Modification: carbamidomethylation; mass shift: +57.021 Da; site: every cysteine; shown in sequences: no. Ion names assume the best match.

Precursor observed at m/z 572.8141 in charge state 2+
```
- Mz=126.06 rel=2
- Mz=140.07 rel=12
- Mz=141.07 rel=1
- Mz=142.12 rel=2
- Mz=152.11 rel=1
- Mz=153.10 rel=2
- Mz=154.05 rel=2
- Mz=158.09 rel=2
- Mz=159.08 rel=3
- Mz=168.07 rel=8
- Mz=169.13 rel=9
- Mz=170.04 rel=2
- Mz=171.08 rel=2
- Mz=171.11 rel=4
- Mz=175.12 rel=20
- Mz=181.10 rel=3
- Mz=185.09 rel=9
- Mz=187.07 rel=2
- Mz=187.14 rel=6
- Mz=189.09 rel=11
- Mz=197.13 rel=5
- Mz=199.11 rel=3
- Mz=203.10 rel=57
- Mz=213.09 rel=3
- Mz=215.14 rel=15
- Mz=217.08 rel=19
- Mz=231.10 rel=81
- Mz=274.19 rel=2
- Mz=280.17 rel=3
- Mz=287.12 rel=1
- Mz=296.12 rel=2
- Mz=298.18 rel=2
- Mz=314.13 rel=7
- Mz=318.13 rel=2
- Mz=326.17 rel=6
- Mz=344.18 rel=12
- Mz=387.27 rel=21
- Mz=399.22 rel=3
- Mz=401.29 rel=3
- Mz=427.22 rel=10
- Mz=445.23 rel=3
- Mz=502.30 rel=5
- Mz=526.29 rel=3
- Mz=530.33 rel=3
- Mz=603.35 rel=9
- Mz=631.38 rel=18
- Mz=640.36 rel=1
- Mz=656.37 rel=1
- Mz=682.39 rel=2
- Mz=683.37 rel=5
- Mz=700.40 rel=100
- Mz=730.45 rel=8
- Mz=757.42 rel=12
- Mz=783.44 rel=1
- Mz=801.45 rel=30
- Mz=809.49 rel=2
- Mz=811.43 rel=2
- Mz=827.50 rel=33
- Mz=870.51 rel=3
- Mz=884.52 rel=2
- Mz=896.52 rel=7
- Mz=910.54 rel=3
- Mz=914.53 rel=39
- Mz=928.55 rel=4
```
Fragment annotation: 827.50: y7, 175.12: y1, 217.08: b2, 631.38: y5, 189.09: a2, 730.45: y6, 928.55: y8, 530.33: y4, 401.29: y3, 910.54: y8-H2O, 318.13: b3, 809.49: y7-H2O, 158.09: y1-NH3
Suggested sequence: SETPVTELIR
Conf.: firm, 99%
Other candidates: none
PTMs: none; Chemical formula: C49H85N13O18; Theoretical neutral mass: 1143.6136 Da; Precursor mass error: +0.1 ppm; Cleavages seen: 7 of 9; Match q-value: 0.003; Residues whose order the peaks leave open: S1-E2

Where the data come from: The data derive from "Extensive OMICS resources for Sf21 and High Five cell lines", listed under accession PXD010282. The study covers Spodoptera frugiperda and Trichoplusia ni. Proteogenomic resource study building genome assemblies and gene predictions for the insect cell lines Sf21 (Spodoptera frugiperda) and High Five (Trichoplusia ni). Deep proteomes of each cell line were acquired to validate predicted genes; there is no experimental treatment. The sample: strain: Sf21; material: cells; extract: tryptic peptides, high pH reversed-phase prefractionated; method: MaxQuant Andromeda peak list, HCD FTMS. Cleaved with trypsin. Note that fragments of known charge are reported as if singly charged.